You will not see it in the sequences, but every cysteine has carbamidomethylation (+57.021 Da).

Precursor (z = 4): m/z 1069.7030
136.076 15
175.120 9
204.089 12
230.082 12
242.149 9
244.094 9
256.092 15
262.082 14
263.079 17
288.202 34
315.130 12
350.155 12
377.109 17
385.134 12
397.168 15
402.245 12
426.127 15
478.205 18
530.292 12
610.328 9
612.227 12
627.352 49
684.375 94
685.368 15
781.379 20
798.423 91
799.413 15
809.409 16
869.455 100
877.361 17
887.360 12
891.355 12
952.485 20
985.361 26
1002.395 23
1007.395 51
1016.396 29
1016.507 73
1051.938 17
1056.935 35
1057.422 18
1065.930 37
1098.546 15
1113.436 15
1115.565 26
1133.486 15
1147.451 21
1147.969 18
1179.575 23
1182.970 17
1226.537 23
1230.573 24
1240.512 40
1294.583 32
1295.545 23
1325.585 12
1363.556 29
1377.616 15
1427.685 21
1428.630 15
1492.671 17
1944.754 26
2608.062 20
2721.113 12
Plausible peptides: {"VGDTEGECHQLHSGNCYSVYADQLNM[Oxidation]DYM[Oxidation]ANGPQNLR": 0.99}
Modifications: oxidation on M26 and oxidation on M29
Theoretical neutral mass: 4274.7786 Da
From protein: A-kinase anchoring protein 4 (AKAP4, A0A286ZWH7)
Interpreted peaks:
136.076 15 imm. Y
175.120 9 y1+
204.089 12 unknown
230.082 12 unknown
242.149 9 int(QL)
244.094 9 int(DQ)
256.092 15 unknown
262.082 14 unknown
263.079 17 unknown
288.202 34 y2+
315.130 12 int(ADQ)
350.155 12 unknown
377.109 17 int(NM[Oxidation]D)
385.134 12 unknown
397.168 15 unknown
402.245 12 y3+
426.127 15 unknown
478.205 18 unknown
530.292 12 unknown
610.328 9 y5-NH3+
612.227 12 unknown
627.352 49 y5+
684.375 94 y6+
685.368 15 unknown
781.379 20 unknown
798.423 91 y7+
799.413 15 unknown
809.409 16 unknown
869.455 100 y8+
877.361 17 unknown
887.360 12 unknown
891.355 12 b16++
952.485 20 unknown
985.361 26 b9+
1002.395 23 unknown
1007.395 51 b18-H2O++
1016.396 29 b18++
1016.507 73 y9+
1051.938 17 unknown
1056.935 35 b19-H2O++
1057.422 18 b19-NH3++
1065.930 37 b19++
1098.546 15 unknown
1113.436 15 b10+
1115.565 26 unknown
1133.486 15 unknown
1147.451 21 b20++
1147.969 18 unknown
1179.575 23 y10+
1182.970 17 b21++
1226.537 23 unknown
1230.573 24 unknown
1240.512 40 b22++
1294.583 32 y11+
1295.545 23 b23-H2O++
1325.585 12 unknown
1363.556 29 b12+
1377.616 15 y12-CH4SO+
1427.685 21 unknown
1428.630 15 unknown
1492.671 17 unknown
1944.754 26 b17+
2608.062 20 b23+
2721.113 12 b24+

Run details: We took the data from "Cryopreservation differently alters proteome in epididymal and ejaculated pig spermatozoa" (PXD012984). The sample under study is from Sus scrofa domesticus. Digestion was done with trypsin. Instrument: TripleTOF 5600.